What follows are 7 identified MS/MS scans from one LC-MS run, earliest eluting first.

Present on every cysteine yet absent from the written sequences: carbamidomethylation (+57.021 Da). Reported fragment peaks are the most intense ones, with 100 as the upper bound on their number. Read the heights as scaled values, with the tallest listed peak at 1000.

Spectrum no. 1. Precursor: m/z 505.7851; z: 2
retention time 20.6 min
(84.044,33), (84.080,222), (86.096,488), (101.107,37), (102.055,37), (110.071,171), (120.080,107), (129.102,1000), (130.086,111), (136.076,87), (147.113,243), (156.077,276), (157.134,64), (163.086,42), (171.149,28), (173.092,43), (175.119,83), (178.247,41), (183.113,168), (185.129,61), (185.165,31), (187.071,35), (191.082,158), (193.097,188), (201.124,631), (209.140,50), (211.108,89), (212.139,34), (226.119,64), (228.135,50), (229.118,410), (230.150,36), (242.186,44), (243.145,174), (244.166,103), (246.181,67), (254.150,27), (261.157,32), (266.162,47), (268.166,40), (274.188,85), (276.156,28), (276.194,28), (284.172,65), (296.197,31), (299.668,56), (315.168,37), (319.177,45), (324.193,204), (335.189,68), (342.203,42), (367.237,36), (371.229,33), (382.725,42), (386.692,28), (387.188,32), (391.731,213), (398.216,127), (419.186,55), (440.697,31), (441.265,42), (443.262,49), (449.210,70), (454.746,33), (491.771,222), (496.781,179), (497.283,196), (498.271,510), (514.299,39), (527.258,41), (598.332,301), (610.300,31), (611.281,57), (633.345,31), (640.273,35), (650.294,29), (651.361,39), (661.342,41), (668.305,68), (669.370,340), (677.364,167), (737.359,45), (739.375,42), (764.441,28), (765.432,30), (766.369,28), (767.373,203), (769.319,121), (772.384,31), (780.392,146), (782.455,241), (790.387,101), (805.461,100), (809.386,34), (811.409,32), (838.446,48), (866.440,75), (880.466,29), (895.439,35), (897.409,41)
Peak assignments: 156.08 [y1]; 284.17 [y2]; 398.22 [y3]; 497.28 [y4]; 598.33 [y5]; 299.67 [y5(2+)]; 669.37 [y6]; 335.19 [y6(2+)]; 782.46 [y7]; 391.73 [y7(2+)]; 441.27 [y8(2+)]; 229.12 [b2]; 342.20 [b3]; 266.16 [y2-H2O]; 651.36 [y6-H2O]; 764.44 [y7-H2O]; 765.43 [y7-NH3]; 382.73 [y7-H2O(2+)]; 211.11 [b2-H2O]; 324.19 [b3-H2O]; 102.06 [a1]; 201.12 [a2]; 496.78 [precursor-H2O(2+)]; 315.17 [int TVN]; 443.26 [int TVNK]; 84.04 [imm(E-H2O)]; 84.08 [imm(K-NH3)]; 86.10 [imm(L/I)]; 101.11 [imm(K)]; 110.07 [imm(H)]
Matches:
1. EVLATVNKH: 99%

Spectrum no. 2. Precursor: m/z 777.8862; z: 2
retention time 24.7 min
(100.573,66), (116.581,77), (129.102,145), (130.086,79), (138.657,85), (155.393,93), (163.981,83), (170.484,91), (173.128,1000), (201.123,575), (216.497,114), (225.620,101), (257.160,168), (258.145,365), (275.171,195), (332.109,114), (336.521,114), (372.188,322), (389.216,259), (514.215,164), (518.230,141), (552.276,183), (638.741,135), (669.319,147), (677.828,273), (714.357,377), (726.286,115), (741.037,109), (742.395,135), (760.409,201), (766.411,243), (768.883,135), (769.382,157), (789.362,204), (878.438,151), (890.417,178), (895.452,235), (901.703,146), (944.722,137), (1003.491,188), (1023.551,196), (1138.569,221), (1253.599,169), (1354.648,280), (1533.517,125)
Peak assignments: 275.17 [y2]; 389.22 [y3]; 552.28 [y4]; 766.41 [y6]; 895.45 [y7]; 1023.55 [y8]; 1138.57 [y9]; 1253.60 [y10]; 1354.65 [y11]; 677.83 [y11(2+)]; 201.12 [b2]; 789.36 [b7]; 890.42 [b8]; 1003.49 [b9]; 129.10 [y1-H2O]; 130.09 [y1-NH3]; 257.16 [y2-H2O]; 258.15 [y2-NH3]; 372.19 [y3-NH3]; 669.32 [y11-NH3(2+)]; 514.22 [b5-H2O]; 173.13 [a2]; 768.88 [precursor-H2O(2+)]; 332.11 [int TDD]; 769.38 [precursor-H2O(2+) iso1]
Matches:
1. SLTDDKETLYNQK: 99%

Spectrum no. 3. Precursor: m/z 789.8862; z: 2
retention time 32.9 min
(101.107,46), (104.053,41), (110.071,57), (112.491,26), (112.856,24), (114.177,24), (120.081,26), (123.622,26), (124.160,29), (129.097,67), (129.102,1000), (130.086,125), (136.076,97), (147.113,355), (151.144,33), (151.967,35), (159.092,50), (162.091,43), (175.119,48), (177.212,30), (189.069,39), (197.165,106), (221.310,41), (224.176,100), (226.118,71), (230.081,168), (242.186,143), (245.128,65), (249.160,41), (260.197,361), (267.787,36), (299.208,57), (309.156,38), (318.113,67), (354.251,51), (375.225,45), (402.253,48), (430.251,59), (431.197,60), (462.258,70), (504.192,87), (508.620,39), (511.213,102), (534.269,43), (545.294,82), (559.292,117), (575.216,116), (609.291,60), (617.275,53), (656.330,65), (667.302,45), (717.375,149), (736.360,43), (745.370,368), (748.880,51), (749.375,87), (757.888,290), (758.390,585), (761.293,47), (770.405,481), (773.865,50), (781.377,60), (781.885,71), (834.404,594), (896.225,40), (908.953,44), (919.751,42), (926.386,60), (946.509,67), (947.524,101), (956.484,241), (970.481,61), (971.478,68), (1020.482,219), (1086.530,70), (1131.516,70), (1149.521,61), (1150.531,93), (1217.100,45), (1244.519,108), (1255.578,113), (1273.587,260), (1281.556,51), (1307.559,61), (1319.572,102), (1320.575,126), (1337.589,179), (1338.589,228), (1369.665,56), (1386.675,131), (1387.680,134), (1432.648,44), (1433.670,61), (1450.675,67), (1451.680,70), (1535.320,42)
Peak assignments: 147.11 [y1]; 260.20 [y2]; 375.23 [y3]; 462.26 [y4]; 609.29 [y5]; 834.40 [y7]; 1020.48 [y8]; 1149.52 [y9]; 1337.59 [y11]; 1450.68 [y12]; 242.19 [b2]; 299.21 [b3]; 430.25 [b4]; 559.29 [b5]; 745.37 [b6]; 970.48 [b8]; 1319.57 [b11]; 1432.65 [b12]; 129.10 [y1-H2O]; 130.09 [y1-NH3]; 545.29 [y5-CH4SO]; 770.41 [y7-CH4SO]; 956.48 [y8-CH4SO]; 1131.52 [y9-H2O]; 1273.59 [y11-CH4SO]; 1320.58 [y11-NH3]; 1386.68 [y12-CH4SO]; 224.18 [b2-H2O]; 1255.58 [b11-CH4SO]; 101.11 [a1]; 402.25 [a4]; 717.38 [a6]; 757.89 [precursor-CH4SO(2+)]; 781.38 [precursor-NH3(2+)]; 318.11 [int GME]; 431.20 [int LGME]; 504.19 [int GMEW]; 575.22 [int PQM(ox)SD]; 104.05 [imm(M)]; 159.09 [imm(W)]; 781.89 [precursor-NH3(2+) iso1]; 971.48 [b8 iso1]; 1338.59 [y11 iso1]; 1387.68 [y12-CH4SO iso1]; 1451.68 [y12 iso1]
Matches:
1. KLGMEWPQM(ox)SDLK: 99%

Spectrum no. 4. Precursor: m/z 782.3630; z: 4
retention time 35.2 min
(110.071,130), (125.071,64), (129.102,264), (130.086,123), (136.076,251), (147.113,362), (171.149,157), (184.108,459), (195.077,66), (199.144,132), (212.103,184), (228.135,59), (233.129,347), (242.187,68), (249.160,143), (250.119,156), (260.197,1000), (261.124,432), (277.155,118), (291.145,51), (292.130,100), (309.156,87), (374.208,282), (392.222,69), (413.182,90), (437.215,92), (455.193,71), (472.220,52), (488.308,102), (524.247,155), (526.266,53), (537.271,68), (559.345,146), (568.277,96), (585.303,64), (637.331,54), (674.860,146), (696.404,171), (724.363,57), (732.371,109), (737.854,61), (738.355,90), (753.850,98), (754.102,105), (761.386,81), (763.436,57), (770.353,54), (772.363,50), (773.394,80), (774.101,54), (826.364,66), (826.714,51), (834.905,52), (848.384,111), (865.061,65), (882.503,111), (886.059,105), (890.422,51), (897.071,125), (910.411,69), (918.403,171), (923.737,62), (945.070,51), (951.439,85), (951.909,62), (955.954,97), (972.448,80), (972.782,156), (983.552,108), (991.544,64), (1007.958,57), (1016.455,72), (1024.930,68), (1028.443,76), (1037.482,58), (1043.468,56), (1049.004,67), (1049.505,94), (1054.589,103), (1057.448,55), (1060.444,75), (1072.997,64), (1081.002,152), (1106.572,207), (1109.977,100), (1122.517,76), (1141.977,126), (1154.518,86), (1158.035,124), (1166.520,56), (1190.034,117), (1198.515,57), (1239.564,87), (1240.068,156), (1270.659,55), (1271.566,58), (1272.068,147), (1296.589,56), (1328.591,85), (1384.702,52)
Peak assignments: 147.11 [y1]; 260.20 [y2]; 488.31 [y4]; 559.35 [y5]; 696.40 [y6]; 392.22 [y7(2+)]; 882.50 [y8]; 983.55 [y9]; 1054.59 [y10]; 1270.66 [y12]; 1384.70 [y13]; 761.39 [y14(2+)]; 834.91 [y15(2+)]; 955.95 [y17(2+)]; 1037.48 [y18(2+)]; 1081.00 [y19(2+)]; 1154.52 [y20(2+)]; 1190.03 [y21(2+)]; 1271.57 [y22(2+)]; 972.45 [y25(3+)]; 753.85 [y26(4+)]; 212.10 [b2]; 309.16 [b3]; 472.22 [b4]; 585.30 [b5]; 129.10 [y1-H2O]; 130.09 [y1-NH3]; 242.19 [y2-H2O]; 890.42 [y16-NH3(2+)]; 1049.00 [y19-CH4SO(2+)]; 1122.52 [y20-CH4SO(2+)]; 1158.04 [y21-CH4SO(2+)]; 1239.56 [y22-CH4SO(2+)]; 195.08 [b2-NH3]; 291.15 [b3-H2O]; 292.13 [b3-NH3]; 455.19 [b4-NH3]; 568.28 [b5-NH3]; 1198.52 [b10-H2O]; 184.11 [a2]; 233.13 [int PY-CO]; 249.16 [int YL-CO]; 261.12 [int PY]; 277.16 [int YL]; 374.21 [int PYL]; 437.22 [int HALD]; 537.27 [int PYLY]; 110.07 [imm(H)]; 136.08 [imm(Y)]; 754.10 [y26(4+) iso1]; 972.78 [y25(3+) iso1]; 1049.51 [y19-CH4SO(2+) iso1]; 1240.07 [y22-CH4SO(2+) iso1]; 1272.07 [y22(2+) iso1]
Matches:
1. NPPYLYAM(ox)SYNQM(ox)HNSEATVSHALDIK: 99%

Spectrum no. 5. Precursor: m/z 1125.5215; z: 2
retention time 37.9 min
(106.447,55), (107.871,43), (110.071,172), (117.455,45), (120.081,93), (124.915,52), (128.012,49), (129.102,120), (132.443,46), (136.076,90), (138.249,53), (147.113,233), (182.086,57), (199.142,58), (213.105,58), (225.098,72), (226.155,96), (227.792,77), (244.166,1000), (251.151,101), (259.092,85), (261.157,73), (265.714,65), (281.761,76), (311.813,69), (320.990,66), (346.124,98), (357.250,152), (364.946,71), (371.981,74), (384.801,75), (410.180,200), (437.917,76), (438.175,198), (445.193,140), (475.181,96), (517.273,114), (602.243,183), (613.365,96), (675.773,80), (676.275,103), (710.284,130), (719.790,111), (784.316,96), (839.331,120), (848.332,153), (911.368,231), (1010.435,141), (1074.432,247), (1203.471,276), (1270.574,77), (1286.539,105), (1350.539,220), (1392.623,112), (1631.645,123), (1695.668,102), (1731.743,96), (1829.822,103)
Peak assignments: 147.11 [y1]; 244.17 [y2]; 357.25 [y3]; 438.18 [b4]; 911.37 [b9]; 1074.43 [b10]; 1203.47 [b11]; 602.24 [b11(2+)]; 1350.54 [b12]; 675.77 [b12(2+)]; 1695.67 [b15]; 848.33 [b15(2+)]; 129.10 [y1-H2O]; 226.16 [y2-H2O]; 1010.44 [b10-CH4SO]; 1286.54 [b12-CH4SO]; 710.28 [b13-H2O(2+)]; 839.33 [b15-H2O(2+)]; 410.18 [a4]; 259.09 [int EE]; 346.12 [int SEE]; 445.19 [int SEEV]; 110.07 [imm(H)]; 120.08 [imm(F)]; 136.08 [imm(Y)]; 676.28 [b12(2+) iso1]
Matches:
1. NADHPTM(ox)GAYEFSEEVVIPK: 90%

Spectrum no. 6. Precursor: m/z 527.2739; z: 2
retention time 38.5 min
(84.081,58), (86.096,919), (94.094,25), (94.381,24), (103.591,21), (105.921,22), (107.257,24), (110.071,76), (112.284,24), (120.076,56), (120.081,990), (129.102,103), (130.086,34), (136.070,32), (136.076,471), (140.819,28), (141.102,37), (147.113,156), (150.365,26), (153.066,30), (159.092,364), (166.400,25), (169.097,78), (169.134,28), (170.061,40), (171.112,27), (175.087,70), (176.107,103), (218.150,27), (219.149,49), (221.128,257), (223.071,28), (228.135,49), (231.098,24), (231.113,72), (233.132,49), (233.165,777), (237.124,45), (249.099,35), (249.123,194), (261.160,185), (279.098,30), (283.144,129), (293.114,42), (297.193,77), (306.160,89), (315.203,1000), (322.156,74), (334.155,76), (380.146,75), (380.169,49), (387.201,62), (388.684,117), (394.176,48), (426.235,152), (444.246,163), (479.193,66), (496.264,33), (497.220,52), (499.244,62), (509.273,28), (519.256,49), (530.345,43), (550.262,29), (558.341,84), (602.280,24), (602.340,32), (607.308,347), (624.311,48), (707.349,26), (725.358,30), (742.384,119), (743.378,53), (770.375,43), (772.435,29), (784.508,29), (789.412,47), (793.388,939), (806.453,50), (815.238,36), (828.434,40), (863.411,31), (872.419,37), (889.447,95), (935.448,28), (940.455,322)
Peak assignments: 147.11 [y1]; 218.15 [y2]; 315.20 [y3]; 444.25 [y4]; 607.31 [y5]; 793.39 [y6]; 940.46 [y7]; 261.16 [b2]; 129.10 [y1-H2O]; 130.09 [y1-NH3]; 297.19 [y3-H2O]; 426.24 [y4-H2O]; 388.68 [y6-NH3(2+)]; 233.17 [a2]; 141.10 [int PA-CO]; 169.10 [int PA]; 293.11 [int YE]; 306.16 [int FW-CO]; 334.16 [int FW]; 479.19 [int WYE]; 497.22 [int FWY]; 84.08 [imm(K-NH3)]; 86.10 [imm(L/I)]; 120.08 [imm(F)]; 136.08 [imm(Y)]; 159.09 [imm(W)]
Matches:
1. IFWYEPAK: 99%

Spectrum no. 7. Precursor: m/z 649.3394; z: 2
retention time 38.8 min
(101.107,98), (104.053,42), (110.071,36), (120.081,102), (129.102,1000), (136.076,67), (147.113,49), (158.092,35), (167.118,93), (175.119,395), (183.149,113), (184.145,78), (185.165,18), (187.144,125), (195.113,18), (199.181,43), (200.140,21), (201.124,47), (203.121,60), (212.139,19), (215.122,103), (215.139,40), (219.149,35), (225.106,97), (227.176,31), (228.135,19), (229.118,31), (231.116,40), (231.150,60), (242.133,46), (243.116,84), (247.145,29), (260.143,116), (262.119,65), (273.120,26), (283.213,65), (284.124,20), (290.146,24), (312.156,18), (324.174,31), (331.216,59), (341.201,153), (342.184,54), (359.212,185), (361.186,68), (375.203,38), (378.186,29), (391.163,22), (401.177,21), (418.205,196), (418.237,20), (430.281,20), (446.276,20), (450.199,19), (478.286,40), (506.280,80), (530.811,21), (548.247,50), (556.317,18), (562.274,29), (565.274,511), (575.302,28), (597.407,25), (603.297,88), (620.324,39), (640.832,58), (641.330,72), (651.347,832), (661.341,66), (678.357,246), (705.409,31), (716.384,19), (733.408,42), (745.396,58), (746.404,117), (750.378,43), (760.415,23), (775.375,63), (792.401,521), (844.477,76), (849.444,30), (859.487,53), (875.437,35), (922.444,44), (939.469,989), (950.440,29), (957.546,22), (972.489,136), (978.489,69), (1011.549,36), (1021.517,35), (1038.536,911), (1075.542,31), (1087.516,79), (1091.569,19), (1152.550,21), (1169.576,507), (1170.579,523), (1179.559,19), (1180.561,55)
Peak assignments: 175.12 [y1]; 290.15 [y2]; 361.19 [y3]; 418.21 [y4]; 565.27 [y5]; 678.36 [y6]; 792.40 [y7]; 939.47 [y8]; 1038.54 [y9]; 1169.58 [y10]; 260.14 [b2]; 359.21 [b3]; 506.28 [b4]; 620.32 [b5]; 733.41 [b6]; 158.09 [y1-NH3]; 273.12 [y2-NH3]; 401.18 [y4-NH3]; 548.25 [y5-NH3]; 775.38 [y7-NH3]; 922.44 [y8-NH3]; 1021.52 [y9-NH3]; 1152.55 [y10-NH3]; 242.13 [b2-H2O]; 243.12 [b2-NH3]; 341.20 [b3-H2O]; 342.18 [b3-NH3]; 603.30 [b5-NH3]; 716.38 [b6-NH3]; 101.11 [a1]; 331.22 [a3]; 478.29 [a4]; 705.41 [a6]; 640.83 [precursor-NH3(2+)]; 200.14 [int NI-CO]; 203.12 [int MV-CO]; 219.15 [int VF-CO]; 228.14 [int NI]; 231.12 [int MV]; 247.15 [int VF]; 262.12 [int FN]; 375.20 [int FNI]; 378.19 [int MVF]; 391.16 [int FGAD]; 104.05 [imm(M)]; 120.08 [imm(F)]; 641.33 [precursor-NH3(2+) iso1]; 1170.58 [y10 iso1]
Matches:
1. KMVFNIFGADR: 99%

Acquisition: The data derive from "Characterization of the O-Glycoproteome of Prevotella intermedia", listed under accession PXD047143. Source organism: Prevotella intermedia ATCC 25611 = DSM 20706. The sample: strain: ATCC 25611. The sample was digested using trypsin. What were the spectra measured on? Orbitrap Fusion Lumos.